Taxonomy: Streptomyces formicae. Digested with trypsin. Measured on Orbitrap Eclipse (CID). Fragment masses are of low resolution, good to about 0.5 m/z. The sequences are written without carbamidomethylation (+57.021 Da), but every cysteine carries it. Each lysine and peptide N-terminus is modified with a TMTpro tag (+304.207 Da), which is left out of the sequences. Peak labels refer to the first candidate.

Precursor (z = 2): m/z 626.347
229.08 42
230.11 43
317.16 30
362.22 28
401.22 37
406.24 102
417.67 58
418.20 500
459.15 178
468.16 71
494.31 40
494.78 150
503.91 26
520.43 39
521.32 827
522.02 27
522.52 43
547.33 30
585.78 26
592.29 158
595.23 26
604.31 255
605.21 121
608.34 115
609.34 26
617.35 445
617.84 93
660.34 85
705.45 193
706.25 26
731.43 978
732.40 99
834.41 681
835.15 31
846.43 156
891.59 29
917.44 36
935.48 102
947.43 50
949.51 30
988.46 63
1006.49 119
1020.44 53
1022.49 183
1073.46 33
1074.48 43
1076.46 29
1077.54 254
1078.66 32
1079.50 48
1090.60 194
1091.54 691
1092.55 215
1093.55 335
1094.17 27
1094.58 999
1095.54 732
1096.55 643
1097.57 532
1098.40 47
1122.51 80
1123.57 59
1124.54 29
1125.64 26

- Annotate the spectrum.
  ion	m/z
y3 +AAR	317.16
y4 +T	418.20
y5 +E	547.33
y6 +L	660.34
y7 +A	731.43
y8 +D	846.43
b1 +T	406.24
b2 +D	521.32
b3 +A	592.29
b4 +L	705.45
b5 +E	834.41
b6 +T	935.48
b7 +A	1006.49
b8 +A	1077.54
y2-NH3	229.08
y4-NH3	401.22
b6-H2O	917.44
b7-H2O	988.46
prec-H2O++	617.35
y7 isotope	732.40
b8 isotope	1078.66

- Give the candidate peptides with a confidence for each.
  {"TDALETAAR": "almost certain"}

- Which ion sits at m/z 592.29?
  m/z 592.29, ion b3, the first 3 residues (TDA), charge 1+.